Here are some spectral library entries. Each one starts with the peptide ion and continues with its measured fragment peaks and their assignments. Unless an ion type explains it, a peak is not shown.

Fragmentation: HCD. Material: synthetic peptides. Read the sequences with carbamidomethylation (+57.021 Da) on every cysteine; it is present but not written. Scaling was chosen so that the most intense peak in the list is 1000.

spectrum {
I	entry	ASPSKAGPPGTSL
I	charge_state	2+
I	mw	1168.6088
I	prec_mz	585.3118
 mass/charge     Relative          ion
--------------------------------------
     131.082           18           a2
     159.077           39           b2
     219.134           37           y2
     313.187           17     int. PSK
     397.214           16         b9²⁺
     474.256           11           y5
     497.272           62    y11-H2O²⁺
     506.277         1000        y11²⁺
     510.759           15    b12-H2O²⁺
     549.794           33        y12²⁺
     571.309           44           y6
     576.307           50 precursor-H2O²⁺
     599.315           26           b7
     628.330           15           y7
     699.368           19           y8
     793.421           13           b9
     827.463           12           y9
     914.495           17          y10
     951.490           21          b11
    1011.548           67          y11
}
Certainty: very strong